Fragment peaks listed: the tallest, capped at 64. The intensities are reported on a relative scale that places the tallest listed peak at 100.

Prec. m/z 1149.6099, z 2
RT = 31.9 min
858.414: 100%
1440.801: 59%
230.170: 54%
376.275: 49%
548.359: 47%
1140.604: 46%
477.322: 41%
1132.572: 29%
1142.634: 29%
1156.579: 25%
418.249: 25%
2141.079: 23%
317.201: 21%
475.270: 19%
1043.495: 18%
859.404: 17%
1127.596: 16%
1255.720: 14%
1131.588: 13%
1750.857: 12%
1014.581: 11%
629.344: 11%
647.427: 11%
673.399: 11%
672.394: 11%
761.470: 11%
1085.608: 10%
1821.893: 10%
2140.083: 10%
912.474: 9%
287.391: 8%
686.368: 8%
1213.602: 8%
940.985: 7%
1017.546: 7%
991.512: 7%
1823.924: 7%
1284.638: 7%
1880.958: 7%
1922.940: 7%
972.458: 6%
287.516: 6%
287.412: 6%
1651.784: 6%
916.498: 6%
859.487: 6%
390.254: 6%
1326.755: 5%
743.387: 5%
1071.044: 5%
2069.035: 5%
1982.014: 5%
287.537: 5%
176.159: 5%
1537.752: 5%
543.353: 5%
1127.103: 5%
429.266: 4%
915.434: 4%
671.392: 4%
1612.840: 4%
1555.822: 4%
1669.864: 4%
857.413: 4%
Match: [+229.1629]-STGPGGGDGGALGAD[-18.0106]GVNVATK[+229.1629]
Match confidence: highly likely, 85%
Mods: a TMT 6/10/11-plex tag on the N-terminus, dehydration on D15 and a TMT 6/10/11-plex tag on K22
Chemical formula: C91[13C]8H162N26[15N]2O34
Theoretical neutral mass: 2297.2017 Da
Intensity explained: 78%
Cleavages seen: 18 of 21
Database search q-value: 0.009
Source protein: Outer membrane homotrimeric porin (DQK91_00960, A0A6P1ZL49)
Location: 91-112
Protein's organism: Oceanidesulfovibrio marinus
Observed mass: 2297.205 Da
Stretches of unproven order: P4-G5, D15-V17
Assigned peaks: {"858.414": "b8", "1440.801": "y14", "230.170": "intact tag", "376.275": "y1", "548.359": "y3", "1140.604": "p-H2O^2", "477.322": "y2", "1142.634": "y10", "1156.579": "b12", "418.249": "b2", "317.201": "b1", "475.270": "b3", "1043.495": "b11", "1255.720": "y11", "1750.857": "b19", "1014.581": "y8", "629.344": "b5", "647.427": "y4", "761.470": "y5", "1085.608": "y9", "1821.893": "b20", "912.474": "y19^2", "686.368": "b6", "1213.602": "b13", "940.985": "y20^2", "991.512": "y21^2", "1823.924": "y19", "1284.638": "b14", "1880.958": "y20", "1922.940": "b21", "972.458": "b10", "1651.784": "b18", "390.254": "a2", "1326.755": "y12", "743.387": "b7", "1982.014": "y21", "1537.752": "b17", "915.434": "b9", "1612.840": "y16", "1555.822": "y15", "1669.864": "y17"}

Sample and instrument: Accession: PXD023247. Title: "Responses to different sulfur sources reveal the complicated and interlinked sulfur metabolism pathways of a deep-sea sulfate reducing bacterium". Species: Oceanidesulfovibrio marinus. The sample was digested using trypsin. How were the spectra acquired? On Q Exactive Plus, using HCD.